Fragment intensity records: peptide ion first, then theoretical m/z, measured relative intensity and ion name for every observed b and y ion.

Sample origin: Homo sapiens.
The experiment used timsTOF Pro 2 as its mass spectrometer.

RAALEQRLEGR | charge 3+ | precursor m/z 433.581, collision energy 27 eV
232.140 269 y2
299.183 269 b3
315.688 158 y5^2+
361.183 476 y3
379.717 616 y6^2+
412.267 567 b4
413.238 189 b7^2+
444.238 158 y7^2+
469.780 142 b8^2+
474.267 694 y4
500.780 62 y8^2+
534.301 179 b9^2+
536.299 401 y9^2+
541.309 999 b5
562.812 292 b10^2+
571.817 818 y10^2+
630.368 127 y5
669.368 205 b6
1067.596 31 b9
1071.591 31 y9
1124.617 91 b10

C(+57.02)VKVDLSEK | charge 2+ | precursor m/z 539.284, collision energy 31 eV
260.106 592 b2
363.187 315 y3
388.201 329 b3
476.271 513 y4
487.270 500 b4
591.298 644 y5
602.297 683 b5
690.367 999 y6
715.381 158 b6
802.413 460 b7
818.462 749 y7
931.455 171 b8

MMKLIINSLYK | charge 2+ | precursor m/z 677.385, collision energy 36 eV
263.088 999 b2
310.176 160 y2
391.183 466 b3
423.260 519 y3
504.267 719 b4
510.292 693 y4
617.351 493 b5
624.335 946 y5
730.435 626 b6
737.419 146 y6
844.478 759 b7
850.503 959 y7
963.587 719 y8
1044.594 146 b9
1091.682 320 y9
1207.658 333 b10
1222.723 266 y10

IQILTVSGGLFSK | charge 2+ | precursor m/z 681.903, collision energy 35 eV
242.150 999 b2
355.234 448 b3
381.213 135 y3
551.319 603 y5
608.340 270 y6
695.372 645 y7
755.466 125 b7
794.441 468 y8
895.488 552 y9
1008.572 874 y10
1121.656 260 y11
1249.715 219 y12

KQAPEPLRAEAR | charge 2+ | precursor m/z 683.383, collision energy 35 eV
246.156 358 y2
257.161 432 b2
328.198 999 b3
554.293 373 b5
764.430 522 b7
812.474 969 y7
1038.569 537 y9
1109.606 164 y10
1120.611 745 b10
1191.648 179 b11
1237.665 149 y11

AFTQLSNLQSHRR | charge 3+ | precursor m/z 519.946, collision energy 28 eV
219.113 147 b2
320.160 112 b3
331.220 29 y2
342.188 68 y5^2+
398.730 232 y6^2+
448.219 135 b4
455.752 150 y7^2+
499.268 206 y8^2+
555.311 65 y4
555.810 999 y9^2+
619.839 179 y10^2+
648.335 103 b6
670.363 370 y11^2+
743.897 217 y12^2+